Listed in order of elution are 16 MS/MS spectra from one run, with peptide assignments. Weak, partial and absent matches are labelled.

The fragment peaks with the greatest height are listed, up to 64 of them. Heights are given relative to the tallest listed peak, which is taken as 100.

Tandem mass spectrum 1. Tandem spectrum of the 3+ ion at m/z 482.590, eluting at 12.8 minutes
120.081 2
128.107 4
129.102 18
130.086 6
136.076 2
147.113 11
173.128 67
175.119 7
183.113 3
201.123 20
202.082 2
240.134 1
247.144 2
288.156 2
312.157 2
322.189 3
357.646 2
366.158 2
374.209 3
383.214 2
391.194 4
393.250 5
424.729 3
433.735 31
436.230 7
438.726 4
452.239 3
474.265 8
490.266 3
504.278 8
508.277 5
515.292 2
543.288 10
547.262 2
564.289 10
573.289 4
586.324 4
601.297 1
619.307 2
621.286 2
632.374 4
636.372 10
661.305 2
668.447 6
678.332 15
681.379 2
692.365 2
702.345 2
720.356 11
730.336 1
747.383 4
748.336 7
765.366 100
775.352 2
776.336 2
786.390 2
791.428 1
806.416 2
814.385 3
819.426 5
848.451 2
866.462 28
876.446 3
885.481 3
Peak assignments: 175.119 -> y1 +R | 391.194 -> y3 +TD | 504.278 -> y4 +I | 632.374 -> y5 +K | 806.416 -> y6 +C(+71.04) | 452.239 -> y7²⁺ +P | 543.288 -> b5 | 814.385 -> b7 +PC(+71.04) | 312.157 -> b6-NH3²⁺ | 515.292 -> a5 | 786.390 -> a7
Candidate sequences: {"DRLSAPC(+71.04)KITDR": "20%", "DRISAPC(+71.04)KITDR": "20%"}
Mass alone cannot separate the I and L versions.

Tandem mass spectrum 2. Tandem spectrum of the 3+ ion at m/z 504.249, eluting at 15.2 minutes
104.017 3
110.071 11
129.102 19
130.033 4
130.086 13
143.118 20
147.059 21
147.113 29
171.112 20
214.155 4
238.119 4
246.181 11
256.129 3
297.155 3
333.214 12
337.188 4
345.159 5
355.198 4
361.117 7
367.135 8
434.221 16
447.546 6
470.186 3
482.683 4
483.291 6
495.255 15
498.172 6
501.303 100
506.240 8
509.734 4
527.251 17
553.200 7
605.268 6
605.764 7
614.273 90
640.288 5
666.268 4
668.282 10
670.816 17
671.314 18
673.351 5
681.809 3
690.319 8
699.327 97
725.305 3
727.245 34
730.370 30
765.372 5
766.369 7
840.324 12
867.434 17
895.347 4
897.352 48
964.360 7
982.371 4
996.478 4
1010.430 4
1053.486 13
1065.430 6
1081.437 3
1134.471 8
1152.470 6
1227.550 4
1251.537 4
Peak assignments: 147.113 -> y1 +K | 246.181 -> y2 +V | 333.214 -> y3 +S | 501.303 -> y5 +PA | 673.351 -> y7 +GD | 730.370 -> y8 +G | 867.434 -> y9 +H | 434.221 -> y9²⁺ | 996.478 -> y10 +E | 1053.486 -> y11 +G | 527.251 -> y11²⁺ | 1227.550 -> y12 +C(+71.04) | 614.273 -> y12²⁺ | 670.816 -> y13²⁺ +I | 447.546 -> y13³⁺ | 699.327 -> y14²⁺ +G | 171.112 -> b2 +LG | 1010.430 -> b10 | 129.102 -> y1-H2O | 130.086 -> y1-NH3 | 483.291 -> y5-H2O | 605.268 -> y12-H2O²⁺ | 605.764 -> y12-NH3²⁺ | 690.319 -> y14-H2O²⁺ | 143.118 -> a2 | 238.119 -> internal PAS-H2O | 256.129 -> internal PAS | 345.159 -> internal GIC(+71.04) | 355.198 -> internal PASV | 361.117 -> internal C(+71.04)GE | 367.135 -> internal HGGD | 498.172 -> internal C(+71.04)GEH | 110.071 -> Imm-H | 671.314 -> y13²⁺ iso1
Candidate sequences: {"LGIC(+71.04)GEHGGDPASVK": "90%"}
Modified residues: propionamide on C4
Elemental formula: C63H103N19O22S
Monoisotopic mass: 1509.7246 Da
Taxon: Akkermansia muciniphila
Residues the ladder does not order: G9-D10, P11-A12

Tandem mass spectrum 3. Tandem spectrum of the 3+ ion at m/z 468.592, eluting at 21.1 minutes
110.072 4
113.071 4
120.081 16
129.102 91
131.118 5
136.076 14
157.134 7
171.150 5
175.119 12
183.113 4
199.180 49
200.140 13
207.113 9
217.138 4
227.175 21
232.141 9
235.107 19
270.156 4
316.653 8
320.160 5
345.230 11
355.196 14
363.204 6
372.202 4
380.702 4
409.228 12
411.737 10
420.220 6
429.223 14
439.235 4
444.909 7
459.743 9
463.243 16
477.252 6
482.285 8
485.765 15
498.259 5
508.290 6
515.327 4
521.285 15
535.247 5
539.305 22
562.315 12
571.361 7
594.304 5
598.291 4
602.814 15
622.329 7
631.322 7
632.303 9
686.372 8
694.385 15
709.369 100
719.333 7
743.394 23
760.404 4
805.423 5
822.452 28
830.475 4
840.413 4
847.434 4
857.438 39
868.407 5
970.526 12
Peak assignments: 175.119 -> y1 +R | 232.141 -> y2 +G | 345.230 -> y3 +I | 482.285 -> y4 +H | 539.305 -> y5 +G | 270.156 -> y5²⁺ | 686.372 -> y6 +F | 743.394 -> y7 +G | 372.202 -> y7²⁺ | 857.438 -> y8 +N | 429.223 -> y8²⁺ | 970.526 -> y9 +I | 485.765 -> y9²⁺ | 521.285 -> y10²⁺ +A | 602.814 -> y11²⁺ +Y | 444.909 -> y12³⁺ +K | 200.140 -> b2 +AK | 363.204 -> b3 +Y | 840.413 -> y8-NH3 | 477.252 -> y9-NH3²⁺ | 594.304 -> y11-NH3²⁺ | 183.113 -> b2-NH3 | 110.072 -> Imm-H | 120.081 -> Imm-F | 136.076 -> Imm-Y
Candidate sequences: {"AKYAINGFGHIGR": "75%"}

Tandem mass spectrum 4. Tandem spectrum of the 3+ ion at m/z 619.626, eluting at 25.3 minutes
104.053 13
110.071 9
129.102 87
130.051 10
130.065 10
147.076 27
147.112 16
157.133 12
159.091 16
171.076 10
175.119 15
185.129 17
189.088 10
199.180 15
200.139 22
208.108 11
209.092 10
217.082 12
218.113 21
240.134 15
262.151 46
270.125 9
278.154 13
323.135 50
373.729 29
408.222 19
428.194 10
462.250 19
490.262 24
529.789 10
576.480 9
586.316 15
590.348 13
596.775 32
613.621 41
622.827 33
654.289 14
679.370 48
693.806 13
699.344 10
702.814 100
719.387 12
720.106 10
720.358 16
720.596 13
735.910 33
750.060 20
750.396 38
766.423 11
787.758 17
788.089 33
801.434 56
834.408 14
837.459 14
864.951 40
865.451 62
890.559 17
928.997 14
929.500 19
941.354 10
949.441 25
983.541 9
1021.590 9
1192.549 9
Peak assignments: 175.119 -> y1 +R | 462.250 -> y3 +C(+71.04)I | 590.348 -> y4 +K | 719.387 -> y5 +E | 834.408 -> y6 +D | 949.441 -> y7 +D | 1192.549 -> y9 +GW | 596.775 -> y9²⁺ | 654.289 -> y10²⁺ +D | 702.814 -> y11²⁺ +P | 693.806 -> y11-H2O²⁺ | 208.108 -> b2-H2O | 209.092 -> b2-NH3 | 323.135 -> b3-NH3 | 613.621 -> precursor-H2O³⁺ | 159.091 -> Imm-W
Candidate sequences: {"QPNIPDGWDDEKC(+71.04)IR": "75%"}

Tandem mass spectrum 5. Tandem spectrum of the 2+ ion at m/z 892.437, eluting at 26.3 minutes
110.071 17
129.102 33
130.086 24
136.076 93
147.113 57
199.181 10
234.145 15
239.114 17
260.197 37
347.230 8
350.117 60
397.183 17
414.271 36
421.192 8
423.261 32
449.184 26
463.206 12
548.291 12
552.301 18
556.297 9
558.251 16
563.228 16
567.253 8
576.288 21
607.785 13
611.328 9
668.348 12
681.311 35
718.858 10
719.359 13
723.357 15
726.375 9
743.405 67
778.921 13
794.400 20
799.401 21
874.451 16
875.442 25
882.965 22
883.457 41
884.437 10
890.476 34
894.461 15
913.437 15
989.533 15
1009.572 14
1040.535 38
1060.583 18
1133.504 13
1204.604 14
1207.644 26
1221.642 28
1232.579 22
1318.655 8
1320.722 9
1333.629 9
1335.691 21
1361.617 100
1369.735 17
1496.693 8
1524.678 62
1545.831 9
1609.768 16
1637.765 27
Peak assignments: 147.113 -> y1 +K | 260.197 -> y2 +I | 423.261 -> y3 +Y | 552.301 -> y4 +E | 1009.572 -> y8 | 1221.642 -> y10 +PD | 611.328 -> y10²⁺ | 1335.691 -> y11 +N | 668.348 -> y11²⁺ | 350.117 -> b3 +(+26.02)-CGY | 449.184 -> b4 +V | 563.228 -> b5 +N | 1133.504 -> b10 | 567.253 -> b10²⁺ | 1232.579 -> b11 +V | 1361.617 -> b12 +E | 681.311 -> b12²⁺ | 1524.678 -> b13 +Y | 1637.765 -> b14 +I | 129.102 -> y1-H2O | 130.086 -> y1-NH3 | 1318.655 -> y11-NH3 | 558.251 -> b10-H2O²⁺ | 607.785 -> b11-H2O²⁺ | 421.192 -> a4 | 1333.629 -> a12 | 1496.693 -> a13 | 1609.768 -> a14 | 136.076 -> Imm-Y
Candidate sequences: {"(+26.02)-CGYVNPDRTTVEYIK": "75%"}

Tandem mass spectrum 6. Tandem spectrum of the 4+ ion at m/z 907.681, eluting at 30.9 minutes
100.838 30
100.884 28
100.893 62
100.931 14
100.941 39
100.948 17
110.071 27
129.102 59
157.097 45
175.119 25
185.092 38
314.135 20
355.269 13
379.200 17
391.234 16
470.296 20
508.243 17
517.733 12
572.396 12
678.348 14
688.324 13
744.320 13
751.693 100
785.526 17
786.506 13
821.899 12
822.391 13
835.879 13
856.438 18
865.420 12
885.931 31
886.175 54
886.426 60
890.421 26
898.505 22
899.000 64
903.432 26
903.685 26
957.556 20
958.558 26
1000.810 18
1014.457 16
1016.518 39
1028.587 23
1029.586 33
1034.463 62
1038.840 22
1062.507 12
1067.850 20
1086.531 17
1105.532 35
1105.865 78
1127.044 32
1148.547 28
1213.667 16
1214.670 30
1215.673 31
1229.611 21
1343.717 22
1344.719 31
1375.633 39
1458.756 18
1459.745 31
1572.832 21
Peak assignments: 822.391 -> y6 | 1034.463 -> y8 +PD | 517.733 -> y8²⁺ | 835.879 -> y14²⁺ | 1014.457 -> y17²⁺ +ELD | 1127.044 -> y19²⁺ +PK | 751.693 -> y19³⁺ | 1000.810 -> y25³⁺ | 1086.531 -> y28³⁺ +GSL | 1105.532 -> y29³⁺ +G | 1148.547 -> y30³⁺ +E | 185.092 -> b2 +SP | 314.135 -> b3 +E | 1375.633 -> b13 | 688.324 -> b13²⁺ | 865.420 -> b16²⁺ +PKE | 129.102 -> y1-H2O | 157.097 -> a2 | 903.432 -> precursor-NH3⁴⁺ | 110.071 -> Imm-H | 903.685 -> precursor-NH3⁴⁺ iso1 | 1105.865 -> y29³⁺ iso1
Candidate sequences: {"SPEGGSLFDLEKDPKELDNVASQHPDIC(+71.04)EQMK": "35%"}

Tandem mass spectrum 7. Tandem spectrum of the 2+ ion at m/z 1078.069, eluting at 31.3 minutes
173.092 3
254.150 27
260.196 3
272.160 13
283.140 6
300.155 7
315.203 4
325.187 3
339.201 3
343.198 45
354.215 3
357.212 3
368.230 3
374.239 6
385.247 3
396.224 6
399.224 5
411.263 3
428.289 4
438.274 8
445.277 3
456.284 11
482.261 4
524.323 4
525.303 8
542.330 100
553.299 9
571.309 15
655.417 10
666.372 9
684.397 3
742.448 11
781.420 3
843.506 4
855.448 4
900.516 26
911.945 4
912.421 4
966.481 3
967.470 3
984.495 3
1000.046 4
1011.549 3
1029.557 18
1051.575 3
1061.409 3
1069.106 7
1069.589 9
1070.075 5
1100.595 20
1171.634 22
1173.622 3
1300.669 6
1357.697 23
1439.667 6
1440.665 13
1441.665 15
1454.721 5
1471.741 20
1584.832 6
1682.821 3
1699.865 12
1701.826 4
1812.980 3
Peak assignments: 260.196 -> y2 +LK | 374.239 -> y3 +N | 445.277 -> y4 +A | 542.330 -> y5 +P | 655.417 -> y6 +L | 742.448 -> y7 +S | 843.506 -> y8 +T | 900.516 -> y9 +G | 1029.557 -> y10 +E | 1100.595 -> y11 +A | 1171.634 -> y12 +A | 1300.669 -> y13 +E | 1357.697 -> y14 +G | 1471.741 -> y15 +N | 1584.832 -> y16 +L | 1699.865 -> y17 +D | 173.092 -> b2 +AT | 272.160 -> b3 +V | 343.198 -> b4 +A | 456.284 -> b5 +I | 571.309 -> b6 +D | 684.397 -> b7 +L | 855.448 -> b9 +NG | 984.495 -> b10 +E | 357.212 -> y3-NH3 | 525.303 -> y5-NH3 | 1011.549 -> y10-H2O | 1454.721 -> y15-NH3 | 1682.821 -> y17-NH3 | 254.150 -> b3-H2O | 325.187 -> b4-H2O | 438.274 -> b5-H2O | 553.299 -> b6-H2O | 781.420 -> b8-NH3 | 966.481 -> b10-H2O | 967.470 -> b10-NH3 | 315.203 -> a4 | 428.289 -> a5 | 283.140 -> internal PAN | 300.155 -> internal AID | 385.247 -> internal TVAI | 396.224 -> internal LPAN | 399.224 -> internal VAID
Candidate sequences: {"ATVAIDLNGEAAEGTSLPANLK": "99%"}
Modified residues: none
Elemental formula: C92H155N25O34
Monoisotopic mass: 2154.1168 Da
Taxon: Akkermansia muciniphila
Peptide ends: one end was not made by the enzyme
Residues the ladder does not order: A1-T2, L21-K22

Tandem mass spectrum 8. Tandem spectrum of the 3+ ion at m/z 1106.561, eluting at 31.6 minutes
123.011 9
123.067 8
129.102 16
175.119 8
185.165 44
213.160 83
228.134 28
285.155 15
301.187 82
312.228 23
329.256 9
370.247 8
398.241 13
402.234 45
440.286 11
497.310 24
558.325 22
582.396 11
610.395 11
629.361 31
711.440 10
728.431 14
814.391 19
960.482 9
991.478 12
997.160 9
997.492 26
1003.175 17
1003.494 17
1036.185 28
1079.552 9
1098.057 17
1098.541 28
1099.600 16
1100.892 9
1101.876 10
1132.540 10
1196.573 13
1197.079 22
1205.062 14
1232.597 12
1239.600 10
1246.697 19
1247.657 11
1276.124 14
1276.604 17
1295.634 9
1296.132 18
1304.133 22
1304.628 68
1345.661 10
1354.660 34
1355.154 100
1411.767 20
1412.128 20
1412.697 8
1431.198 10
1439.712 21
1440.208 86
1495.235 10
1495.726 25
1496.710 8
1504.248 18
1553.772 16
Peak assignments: 301.187 -> y3 +PGK | 402.234 -> y4 +T | 558.325 -> y6 +GV | 629.361 -> y7 +A | 728.431 -> y8 +V | 1099.600 -> y12 | 1246.697 -> y13 +F | 1132.540 -> y21²⁺ | 1196.573 -> y23²⁺ +GA | 1304.133 -> y26²⁺ +GSA | 1354.660 -> y27²⁺ +T | 1439.712 -> y29²⁺ +GI | 213.160 -> b2 +LV | 312.228 -> b3 +V | 440.286 -> b4 +Q | 497.310 -> b5 +G | 610.395 -> b6 +I | 711.440 -> b7 +T | 1295.634 -> b25²⁺ | 129.102 -> y1-H2O | 1345.661 -> y27-H2O²⁺ | 1431.198 -> y29-NH3²⁺ | 1495.235 -> y30-NH3²⁺ | 185.165 -> a2 | 582.396 -> a6 | 1100.892 -> precursor-NH3³⁺ | 228.134 -> internal VQ | 285.155 -> internal VQG | 398.241 -> internal VQGI | 1197.079 -> y23²⁺ iso1 | 1296.132 -> b25²⁺ iso1 | 1355.154 -> y27²⁺ iso1 | 1495.726 -> y30-NH3²⁺ iso1
Candidate sequences: {"LVVQGITGSAGAFHAKNC(+71.04)MDFGTNVVAGVTPGK": "35%"}

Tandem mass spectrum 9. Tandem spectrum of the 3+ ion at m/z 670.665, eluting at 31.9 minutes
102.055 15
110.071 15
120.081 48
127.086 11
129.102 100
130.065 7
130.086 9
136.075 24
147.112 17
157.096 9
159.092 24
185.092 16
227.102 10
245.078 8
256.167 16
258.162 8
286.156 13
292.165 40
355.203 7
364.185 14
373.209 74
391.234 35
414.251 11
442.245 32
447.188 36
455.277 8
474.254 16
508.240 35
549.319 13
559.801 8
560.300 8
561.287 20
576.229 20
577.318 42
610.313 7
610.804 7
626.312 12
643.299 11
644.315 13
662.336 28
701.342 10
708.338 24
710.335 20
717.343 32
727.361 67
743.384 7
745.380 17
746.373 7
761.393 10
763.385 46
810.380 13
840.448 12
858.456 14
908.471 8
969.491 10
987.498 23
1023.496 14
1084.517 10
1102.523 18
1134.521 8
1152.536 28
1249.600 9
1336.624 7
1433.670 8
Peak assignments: 147.112 -> y1 +K | 373.209 -> y3 +PE | 474.254 -> y4 +T | 561.287 -> y5 +S | 662.336 -> y6 +T | 745.380 -> y7 +T(-18.01) | 858.456 -> y8 +I | 987.498 -> y9 +E | 1102.523 -> y10 +D | 1249.600 -> y11 +F | 1336.624 -> y12 +S | 1433.670 -> y13 +P | 717.343 -> y13²⁺ | 810.380 -> y14²⁺ +W | 292.165 -> b2 +YK | 391.234 -> b3 +V | 577.318 -> b4 +W | 761.393 -> b6 +PS | 908.471 -> b7 +F | 1023.496 -> b8 +D | 1152.536 -> b9 +E | 129.102 -> y1-H2O | 130.086 -> y1-NH3 | 355.203 -> y3-H2O | 644.315 -> y6-H2O | 727.361 -> y7-H2O | 364.185 -> y7-H2O²⁺ | 840.448 -> y8-H2O | 969.491 -> y9-H2O | 1084.517 -> y10-H2O | 708.338 -> y13-H2O²⁺ | 743.384 -> b6-H2O | 1134.521 -> b9-H2O | 549.319 -> a4 | 157.096 -> internal PS-CO | 185.092 -> internal PS | 227.102 -> internal PE | 245.078 -> internal DE | 258.162 -> internal VW-CO | 286.156 -> internal VW | 414.251 -> internal KVW | 447.188 -> internal PSFD | 576.229 -> internal PSFDE | 102.055 -> Imm-E | 120.081 -> Imm-F | 136.075 -> Imm-Y | 159.092 -> Imm-W
Candidate sequences: {"YKVWPSFDEIT(-18.01)TSTPEK": "50%", "YKVWPSFDEITT(-18.01)STPEK": "30%"}
Same sequence; the site is what is uncertain.
Taxon: Akkermansia muciniphila

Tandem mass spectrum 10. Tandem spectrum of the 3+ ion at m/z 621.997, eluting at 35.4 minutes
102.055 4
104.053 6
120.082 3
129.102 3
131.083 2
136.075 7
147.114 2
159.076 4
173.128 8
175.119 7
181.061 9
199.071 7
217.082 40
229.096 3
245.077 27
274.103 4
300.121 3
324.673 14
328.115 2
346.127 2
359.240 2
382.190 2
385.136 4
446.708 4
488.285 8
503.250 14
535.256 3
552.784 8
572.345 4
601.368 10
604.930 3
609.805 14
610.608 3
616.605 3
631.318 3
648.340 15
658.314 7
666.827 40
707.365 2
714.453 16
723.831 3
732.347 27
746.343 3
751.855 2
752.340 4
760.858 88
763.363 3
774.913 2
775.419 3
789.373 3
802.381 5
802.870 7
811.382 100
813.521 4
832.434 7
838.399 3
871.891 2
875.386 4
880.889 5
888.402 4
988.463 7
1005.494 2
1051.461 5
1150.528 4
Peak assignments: 175.119 -> y1 +R | 359.240 -> y3 +AL | 488.285 -> y4 +E | 601.368 -> y5 +I | 714.453 -> y6 +L | 813.521 -> y7 +V | 774.913 -> y13²⁺ | 832.434 -> y14²⁺ +D | 888.402 -> b8 | 1051.461 -> b9 +Y | 1150.528 -> b10 +V | 173.128 -> a2 | 102.055 -> Imm-E | 136.075 -> Imm-Y | 775.419 -> y13²⁺ iso1
Candidate sequences: {"SLDNRAGC(+71.04)YVLIEALR": "35%"}

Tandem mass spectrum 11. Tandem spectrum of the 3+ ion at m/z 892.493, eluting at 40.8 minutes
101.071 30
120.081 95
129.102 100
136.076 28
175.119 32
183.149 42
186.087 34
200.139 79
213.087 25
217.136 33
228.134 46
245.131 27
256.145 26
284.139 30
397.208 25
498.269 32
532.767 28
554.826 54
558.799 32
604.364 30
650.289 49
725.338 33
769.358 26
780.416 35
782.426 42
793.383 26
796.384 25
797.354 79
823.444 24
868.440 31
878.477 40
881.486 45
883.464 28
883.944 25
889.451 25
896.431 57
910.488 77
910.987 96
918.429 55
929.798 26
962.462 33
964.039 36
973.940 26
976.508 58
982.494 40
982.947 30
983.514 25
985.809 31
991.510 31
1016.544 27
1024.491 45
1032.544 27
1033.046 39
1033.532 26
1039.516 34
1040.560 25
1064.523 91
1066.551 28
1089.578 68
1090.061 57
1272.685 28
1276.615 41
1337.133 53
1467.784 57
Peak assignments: 175.119 -> y1 +R | 1467.784 -> y14 | 228.134 -> b2 +NL | 782.426 -> b7 | 881.486 -> b8 +V | 554.826 -> b10²⁺ +KV | 604.364 -> b11²⁺ +V | 200.139 -> a2
Candidate sequences: {"NLSRVPDVKVVPDAEDAALLLANVR isolated at M+1": "25%", "NLGNVLLMPGLINAHTHVPM(+15.99)TFLR isolated at M+1": "5%"}

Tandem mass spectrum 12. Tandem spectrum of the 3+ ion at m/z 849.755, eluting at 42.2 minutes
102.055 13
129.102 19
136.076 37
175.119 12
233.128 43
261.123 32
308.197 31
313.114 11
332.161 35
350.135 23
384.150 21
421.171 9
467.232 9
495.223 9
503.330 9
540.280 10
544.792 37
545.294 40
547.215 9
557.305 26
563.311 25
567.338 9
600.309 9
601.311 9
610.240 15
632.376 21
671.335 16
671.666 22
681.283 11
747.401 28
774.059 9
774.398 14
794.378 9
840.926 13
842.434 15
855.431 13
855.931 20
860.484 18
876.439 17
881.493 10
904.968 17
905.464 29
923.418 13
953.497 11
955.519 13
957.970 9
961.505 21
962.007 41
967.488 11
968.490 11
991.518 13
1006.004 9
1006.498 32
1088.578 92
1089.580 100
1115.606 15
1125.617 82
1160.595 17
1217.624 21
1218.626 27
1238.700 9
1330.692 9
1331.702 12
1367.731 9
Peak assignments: 175.119 -> y1 +R | 567.338 -> y5 | 881.493 -> y8 +NSL | 1125.617 -> y10 +PF | 563.311 -> y10²⁺ | 1238.700 -> y11 +L | 1367.731 -> y12 +E | 991.518 -> y17²⁺ | 313.114 -> b4-H2O | 384.150 -> b5-H2O | 547.215 -> b6-H2O | 102.055 -> a1 | 136.076 -> Imm-Y
Candidate sequences: {"EGSGAYQVSWNELPFNSLHALAR isolated at M+1": "90%"}
Modified residues: none
Elemental formula: C114H168N32O35
Monoisotopic mass: 2545.2350 Da
Taxon: Akkermansia muciniphila
Residues the ladder does not order: E1-Y6, Q7-N11, P14-F15, N16-L18, H19-A22

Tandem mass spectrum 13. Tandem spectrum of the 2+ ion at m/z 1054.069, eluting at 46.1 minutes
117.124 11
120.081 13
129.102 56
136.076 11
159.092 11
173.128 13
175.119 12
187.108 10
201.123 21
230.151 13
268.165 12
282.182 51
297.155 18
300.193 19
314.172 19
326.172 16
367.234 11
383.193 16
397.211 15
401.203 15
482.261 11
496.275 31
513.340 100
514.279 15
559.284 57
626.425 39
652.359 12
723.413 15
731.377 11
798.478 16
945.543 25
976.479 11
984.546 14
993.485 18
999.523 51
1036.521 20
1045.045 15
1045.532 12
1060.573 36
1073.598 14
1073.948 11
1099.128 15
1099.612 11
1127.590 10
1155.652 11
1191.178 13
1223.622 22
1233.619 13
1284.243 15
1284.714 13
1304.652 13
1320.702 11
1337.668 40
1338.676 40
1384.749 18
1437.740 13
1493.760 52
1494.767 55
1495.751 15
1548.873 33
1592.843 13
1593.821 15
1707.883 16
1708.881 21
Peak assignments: 513.340 -> y5 | 626.425 -> y6 +L | 798.478 -> y8 +GD | 945.543 -> y9 +F | 1060.573 -> y10 +D | 1223.622 -> y11 +Y | 1337.668 -> y12 +N | 1493.760 -> y14 +GV | 1592.843 -> y15 +V | 1707.883 -> y16 +D | 201.123 -> b2 +LS | 300.193 -> b3 +V | 514.279 -> b5 +VD | 129.102 -> y1-H2O | 282.182 -> b3-H2O | 496.275 -> b5-H2O | 652.359 -> b7-H2O | 173.128 -> a2 | 1045.045 -> precursor-NH3²⁺ | 187.108 -> internal SV | 268.165 -> internal LPG | 314.172 -> internal VVD | 326.172 -> internal DLP | 367.234 -> internal PGLV | 383.193 -> internal GDLP | 401.203 -> internal SVVD | 120.081 -> Imm-F | 136.076 -> Imm-Y | 1338.676 -> y12 iso1 | 1494.767 -> y14 iso1 | 1708.881 -> y16 iso1
Candidate sequences: {"LSVVDVGVNYDFGDLPGLVK isolated at M+1": "98%"}
Modified residues: none
Elemental formula: C97H152N22O30
Monoisotopic mass: 2105.1045 Da
Taxon: Akkermansia muciniphila
Residues the ladder does not order: L1-S2, G7-V8, G13-D14, P16-K20

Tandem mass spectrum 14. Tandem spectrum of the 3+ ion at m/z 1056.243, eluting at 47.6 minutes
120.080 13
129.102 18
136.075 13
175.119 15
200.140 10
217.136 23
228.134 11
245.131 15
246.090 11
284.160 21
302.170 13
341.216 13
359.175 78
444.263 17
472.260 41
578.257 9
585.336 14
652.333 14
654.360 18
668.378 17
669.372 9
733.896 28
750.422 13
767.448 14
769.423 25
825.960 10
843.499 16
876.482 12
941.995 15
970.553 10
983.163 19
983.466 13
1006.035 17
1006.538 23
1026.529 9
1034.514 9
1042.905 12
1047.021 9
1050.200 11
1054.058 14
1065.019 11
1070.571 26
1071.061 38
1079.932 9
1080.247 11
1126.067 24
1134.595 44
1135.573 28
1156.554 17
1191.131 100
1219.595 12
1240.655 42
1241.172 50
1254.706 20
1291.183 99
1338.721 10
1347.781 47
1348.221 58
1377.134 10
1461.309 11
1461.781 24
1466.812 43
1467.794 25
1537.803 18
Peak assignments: 175.119 -> y1 +R | 843.499 -> y8 | 1254.706 -> y12 | 1466.812 -> y14 +PD | 733.896 -> y14²⁺ | 1537.803 -> y15 +A | 769.423 -> y15²⁺ | 825.960 -> y16²⁺ +L | 876.482 -> y17²⁺ +T | 941.995 -> y18²⁺ +M | 1006.035 -> y19²⁺ +Q | 1070.571 -> y20²⁺ +E | 1134.595 -> y21²⁺ +Q | 1191.131 -> y22²⁺ +L | 1240.655 -> y23²⁺ +V | 1291.183 -> y24²⁺ +T | 1461.309 -> y27²⁺ +NLL | 245.131 -> b2 +IM | 359.175 -> b3 +N | 472.260 -> b4 +L | 585.336 -> b5 +L | 1126.067 -> y21-NH3²⁺ | 1338.721 -> y25-H2O²⁺ | 668.378 -> b6-H2O | 669.372 -> b6-NH3 | 767.448 -> b7-H2O | 217.136 -> a2 | 444.263 -> a4 | 200.140 -> internal AK | 228.134 -> internal NL | 246.090 -> internal MN | 341.216 -> internal NLL | 1006.538 -> y19²⁺ iso1
Candidate sequences: {"IMNLLTVLQEQMTLAPDAKPDKAGVEAIR isolated at M+1": "99%"}
Modified residues: none
Elemental formula: C138H237N37O43S2
Monoisotopic mass: 3164.6937 Da
Taxon: Akkermansia muciniphila
Residues the ladder does not order: I1-M2, P16-D17, A18-D21, K22-I28

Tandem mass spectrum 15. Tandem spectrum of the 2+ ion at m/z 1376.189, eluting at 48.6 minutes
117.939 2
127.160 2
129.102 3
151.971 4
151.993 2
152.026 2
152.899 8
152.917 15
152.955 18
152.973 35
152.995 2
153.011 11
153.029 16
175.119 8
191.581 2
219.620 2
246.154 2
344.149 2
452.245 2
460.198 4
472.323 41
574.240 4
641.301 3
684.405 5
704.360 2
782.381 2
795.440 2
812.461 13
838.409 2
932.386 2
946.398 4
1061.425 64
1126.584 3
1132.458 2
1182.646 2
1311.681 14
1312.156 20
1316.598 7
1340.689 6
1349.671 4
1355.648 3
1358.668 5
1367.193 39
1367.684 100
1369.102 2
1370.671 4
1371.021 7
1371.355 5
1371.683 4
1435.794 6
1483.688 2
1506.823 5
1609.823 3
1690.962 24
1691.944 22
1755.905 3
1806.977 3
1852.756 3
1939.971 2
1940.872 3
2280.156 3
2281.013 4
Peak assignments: 175.119 -> y1 +R | 246.154 -> y2 +A | 472.323 -> y4 +LI | 684.405 -> y6 +PD | 812.461 -> y7 +Q | 1126.584 -> y10 +NAE | 1435.794 -> y13 +PIV | 1506.823 -> y14 +A | 1690.962 -> y16 +AL | 1311.681 -> y22²⁺ | 460.198 -> b3 +EC(+71.04)R | 574.240 -> b4 +N | 946.398 -> b6 +WW | 1061.425 -> b7 +D | 1132.458 -> b8 +A | 1316.598 -> b10 +LA | 795.440 -> y7-NH3 | 1367.193 -> precursor-H2O²⁺ | 1367.684 -> precursor-NH3²⁺
Candidate sequences: {"EC(+71.04)RNWWDALAPIVNAEQPDLIAR": "70%"}

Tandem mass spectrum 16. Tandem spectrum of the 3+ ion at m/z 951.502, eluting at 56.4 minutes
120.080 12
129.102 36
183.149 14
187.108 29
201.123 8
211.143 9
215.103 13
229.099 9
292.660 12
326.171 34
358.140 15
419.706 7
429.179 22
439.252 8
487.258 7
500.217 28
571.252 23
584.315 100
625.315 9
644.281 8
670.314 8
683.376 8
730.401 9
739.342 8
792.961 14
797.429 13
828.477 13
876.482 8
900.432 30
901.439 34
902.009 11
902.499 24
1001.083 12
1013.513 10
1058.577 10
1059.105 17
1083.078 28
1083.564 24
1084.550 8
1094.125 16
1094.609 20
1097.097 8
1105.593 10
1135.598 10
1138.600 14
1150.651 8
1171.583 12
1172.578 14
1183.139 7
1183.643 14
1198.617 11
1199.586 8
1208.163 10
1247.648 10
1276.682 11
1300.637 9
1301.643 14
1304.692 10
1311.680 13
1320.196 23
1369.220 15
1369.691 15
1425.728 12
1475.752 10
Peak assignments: 487.258 -> y5 | 584.315 -> y6 +P | 292.660 -> y6²⁺ | 683.376 -> y7 +V | 797.429 -> y8 +N | 900.432 -> y9 +C | 1013.513 -> y10 +I | 1171.583 -> y12 +GT | 1300.637 -> y13 +E | 1183.139 -> y23²⁺ | 1247.648 -> y24²⁺ +E | 1369.220 -> y27²⁺ +VSG | 215.103 -> b2 +DV | 644.281 -> b7 | 1198.617 -> b12 | 187.108 -> a2 | 901.439 -> y9 iso1 | 1172.578 -> y12 iso1 | 1183.643 -> y23²⁺ iso1 | 1301.643 -> y13 iso1
Candidate sequences: {"DVSGEGVQQ(+0.98)ALLKIIEGTICNVPPTGGR": "50%", "DVSGEGVQ(+0.98)QALLKIIEGTICNVPPTGGR": "40%"}
Same sequence; the site is what is uncertain.
Taxon: Akkermansia muciniphila

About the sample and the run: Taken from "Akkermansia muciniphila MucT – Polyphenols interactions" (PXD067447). The material is from Akkermansia muciniphila ATCC BAA-835. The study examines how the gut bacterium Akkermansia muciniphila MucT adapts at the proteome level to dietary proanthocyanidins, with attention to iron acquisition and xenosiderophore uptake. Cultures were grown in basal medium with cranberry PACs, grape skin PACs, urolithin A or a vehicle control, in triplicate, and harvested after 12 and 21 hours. Sample details: strain: MucT (ATCC BAA-835); material: cells; medium: basal medium; treatment: vehicle control; time: 12 h. Protease: trypsin. MS/MS on Orbitrap Exploris 480, fragmentation by HCD.